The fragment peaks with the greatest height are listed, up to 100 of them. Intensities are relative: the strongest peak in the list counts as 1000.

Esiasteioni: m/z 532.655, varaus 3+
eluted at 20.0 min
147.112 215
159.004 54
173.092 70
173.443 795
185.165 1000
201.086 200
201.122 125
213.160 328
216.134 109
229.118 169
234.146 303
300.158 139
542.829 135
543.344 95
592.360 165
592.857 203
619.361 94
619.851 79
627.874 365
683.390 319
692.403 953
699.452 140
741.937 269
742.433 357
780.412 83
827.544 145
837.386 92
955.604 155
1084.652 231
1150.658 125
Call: IVEAVEQKRPVISK (confidence 99%)
Matched intensity: 83% | Backbone bonds with an ion: 12 of 13 | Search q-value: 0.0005 | Protein: Electron transfer protein (prdC, Q17ZZ2) | Location: 225-238 | Protein's organism: Clostridioides difficile | Observed mass: 1594.943 Da
Interpreted peaks: y1 = 147.112 | y2 = 234.146 | y5 = 543.344 | y6 = 699.452 | y7 = 827.544 | y8 = 955.604 | y9 = 1084.652 | y9^2 = 542.829 | y10^2 = 592.360 | y11^2 = 627.874 | y12^2 = 692.403 | y13^2 = 741.937 | b2 = 213.160 | b10 = 1150.658 | y2-H2O = 216.134 | y11-NH3^2 = 619.361 | y12-H2O^2 = 683.390 | a2 = 185.165 | int(EA-CO) = 173.092 | int(EA) = 201.086 | int(IS) = 201.122 | int(VE) = 229.118 | y10^2 M+1 = 592.857 | y13^2 M+1 = 742.433

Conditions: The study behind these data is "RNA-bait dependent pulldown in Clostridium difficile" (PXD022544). The sample is from Clostridioides difficile 630. The sample: strain: 630; material: cell lysate; extract: RNA-bait pull-down eluate (streptavidin beads). The digest was prepared with trypsin. The mass spectrometer used was Orbitrap Fusion, with HCD as the fragmentation method.